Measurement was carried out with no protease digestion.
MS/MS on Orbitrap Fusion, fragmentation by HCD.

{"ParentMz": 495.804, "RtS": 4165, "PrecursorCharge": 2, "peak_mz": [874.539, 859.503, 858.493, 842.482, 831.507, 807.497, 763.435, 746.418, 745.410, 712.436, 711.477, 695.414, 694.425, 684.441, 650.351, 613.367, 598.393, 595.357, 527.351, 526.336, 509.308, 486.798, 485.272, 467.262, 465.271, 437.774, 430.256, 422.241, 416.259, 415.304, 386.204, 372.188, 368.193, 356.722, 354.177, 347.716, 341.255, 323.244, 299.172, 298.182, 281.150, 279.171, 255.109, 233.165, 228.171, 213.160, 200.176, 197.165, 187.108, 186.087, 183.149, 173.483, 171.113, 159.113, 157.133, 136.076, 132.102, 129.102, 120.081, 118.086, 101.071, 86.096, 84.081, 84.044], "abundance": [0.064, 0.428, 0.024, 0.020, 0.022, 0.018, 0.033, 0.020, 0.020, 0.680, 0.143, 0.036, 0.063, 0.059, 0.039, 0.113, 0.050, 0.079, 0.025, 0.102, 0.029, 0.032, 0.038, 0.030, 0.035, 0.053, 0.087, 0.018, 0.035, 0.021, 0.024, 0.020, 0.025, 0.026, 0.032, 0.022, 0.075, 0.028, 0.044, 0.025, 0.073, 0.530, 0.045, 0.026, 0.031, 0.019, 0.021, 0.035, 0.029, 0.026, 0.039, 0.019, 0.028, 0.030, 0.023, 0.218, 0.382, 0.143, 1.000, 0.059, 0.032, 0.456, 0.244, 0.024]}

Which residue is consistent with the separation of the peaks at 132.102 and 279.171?
gap=147.069; residue=phenylalanine (F); residue mass=147.068

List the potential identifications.
KVLGQSVFL [secure, 99%]

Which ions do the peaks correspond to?
imm Q-NH3 = 84.04 | imm K-NH3 = 84.08 | imm L/I = 86.10 | imm Q = 101.07 | imm F = 120.08 | y1 = 132.10 | internal SV-CO = 159.11 | internal LG = 171.11 | internal GQ = 186.09 | internal SV = 187.11 | a2 = 200.18 | internal VL = 213.16 | b2 = 228.17 | y2 = 279.17 | b6-H2O^2 = 298.18 | internal LGQ = 299.17 | b3-H2O = 323.24 | b3 = 341.26 | b7-H2O^2 = 347.72 | b7^2 = 356.72 | internal GQSV = 372.19 | internal LGQS = 386.20 | b8^2 = 430.26 | y4 = 465.27 | precursor-H2O^2 = 486.80 | b5-NH3 = 509.31 | b5 = 526.34 | b6-H2O = 595.36 | b6 = 613.37 | y6 = 650.35 | a7 = 684.44 | b7-H2O = 694.43 | b7-NH3 = 695.41 | b7 = 712.44 | y7 = 763.44 | a8 = 831.51 | b8-NH3 = 842.48 | b8 = 859.50

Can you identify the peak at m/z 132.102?
m/z 132.102 is identified as y1, representing the last residue (L), charge 1+.

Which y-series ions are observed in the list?
y1, y2, y4, y6 and y7.

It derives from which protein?
Neurofibromin (NF1, P21359), residues 1771 to 1779.